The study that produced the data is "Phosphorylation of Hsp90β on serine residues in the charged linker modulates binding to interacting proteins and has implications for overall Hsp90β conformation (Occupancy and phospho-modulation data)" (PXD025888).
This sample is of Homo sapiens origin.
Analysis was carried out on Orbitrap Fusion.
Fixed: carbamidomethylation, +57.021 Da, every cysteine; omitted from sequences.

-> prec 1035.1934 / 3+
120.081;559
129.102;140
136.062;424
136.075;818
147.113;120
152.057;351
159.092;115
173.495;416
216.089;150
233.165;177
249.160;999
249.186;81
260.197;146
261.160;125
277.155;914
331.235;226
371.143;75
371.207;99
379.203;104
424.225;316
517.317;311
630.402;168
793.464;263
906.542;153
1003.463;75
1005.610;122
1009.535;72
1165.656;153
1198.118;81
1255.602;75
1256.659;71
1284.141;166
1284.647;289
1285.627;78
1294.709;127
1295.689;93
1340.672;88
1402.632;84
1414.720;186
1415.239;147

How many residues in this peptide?
25 amino acid residues.

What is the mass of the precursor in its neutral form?
The neutral mass is 3102.558 Da, from (m/z − 1.00728) × 3.

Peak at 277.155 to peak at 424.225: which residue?
The gap comes to 147.070. The residue that fits is phenylalanine (F), residue mass 147.068.

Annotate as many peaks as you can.
120.081	Imm-F
129.102	y1-H2O
136.075	Imm-Y
147.113	y1
159.092	Imm-W
233.165	int LF-CO
249.160	a2
260.197	y2
261.160	int LF
277.155	b2
331.235	y3
371.207	int VDR
424.225	b3
517.317	y4
630.402	y5
793.464	y6
906.542	y7
1005.610	y8
1009.535	y16(2+)
1165.656	y9
1198.118	y19(2+)
1255.602	y20(2+)
1284.141	y21(2+)
1284.647	y21(2+) isotope
1285.627	b21-NH3(2+)
1294.709	y10
1340.672	y22(2+)

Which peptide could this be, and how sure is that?
YLFLGDYVDRGYFSIECVLYLWALK (almost certain, 99%)

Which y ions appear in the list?
y1, y2, y3, y4, y5, y6, y7, y8, y9, y10, y16, y19, y20, y21 and y22.

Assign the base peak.
Assignment for m/z 249.160: a2, i.e. the first 2 residues (YL), charge 1+, minus CO.

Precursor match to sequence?
Referenced to the computed m/z of 1035.1928, the error is +0.6 ppm.